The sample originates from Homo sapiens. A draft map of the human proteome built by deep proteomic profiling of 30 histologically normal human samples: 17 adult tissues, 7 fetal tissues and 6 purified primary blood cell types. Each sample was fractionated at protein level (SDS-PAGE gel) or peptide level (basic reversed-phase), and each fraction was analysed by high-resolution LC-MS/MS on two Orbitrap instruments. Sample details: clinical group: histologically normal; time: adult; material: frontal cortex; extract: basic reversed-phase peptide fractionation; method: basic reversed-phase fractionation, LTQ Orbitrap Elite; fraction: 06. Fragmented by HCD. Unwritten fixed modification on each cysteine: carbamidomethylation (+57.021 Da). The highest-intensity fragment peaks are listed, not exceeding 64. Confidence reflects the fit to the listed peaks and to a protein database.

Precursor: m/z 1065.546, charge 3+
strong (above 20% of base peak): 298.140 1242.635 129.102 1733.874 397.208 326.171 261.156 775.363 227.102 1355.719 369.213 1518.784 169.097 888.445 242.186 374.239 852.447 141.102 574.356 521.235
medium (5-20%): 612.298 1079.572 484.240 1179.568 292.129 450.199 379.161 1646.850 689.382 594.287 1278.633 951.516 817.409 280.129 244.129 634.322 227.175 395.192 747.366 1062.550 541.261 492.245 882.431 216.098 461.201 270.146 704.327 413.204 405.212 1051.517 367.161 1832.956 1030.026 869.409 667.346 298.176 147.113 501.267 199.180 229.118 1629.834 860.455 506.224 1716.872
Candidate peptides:
* [Carbamyl]-YTLSLKCRAPEVSQYIYQVYDSILKN: strong, 95%
Modifications: carbamylation on the N-terminus
Molecular formula: C144H224N36O44S
Monoisotopic mass: 3193.6118 Da
Intensity explained: 52%
Source protein: AP-2 complex subunit beta (AP2B1, P63010)
Location: 912-937
Precursor neutral mass: 3193.616 Da
Fragment matches: 261.156 y2, 374.239 y3, 574.356 y5, 689.382 y6, 852.447 y7, 951.516 y8, 1079.572 y9, 1242.635 y10, 1355.719 y11, 1518.784 y12, 1646.850 y13, 1733.874 y14, 1832.956 y15, 1030.026 y17²⁺, 244.129 y2-NH3, 1062.550 y9-NH3, 280.129 a2, 298.140 internal APE, 326.171 internal PEV, 379.161 internal SQY, 397.208 internal APEV, 405.212 internal QYI, 413.204 internal PEVS, 492.245 internal SQYI, 506.224 internal QVYD, 541.261 internal PEVSQ, 704.327 internal PEVSQY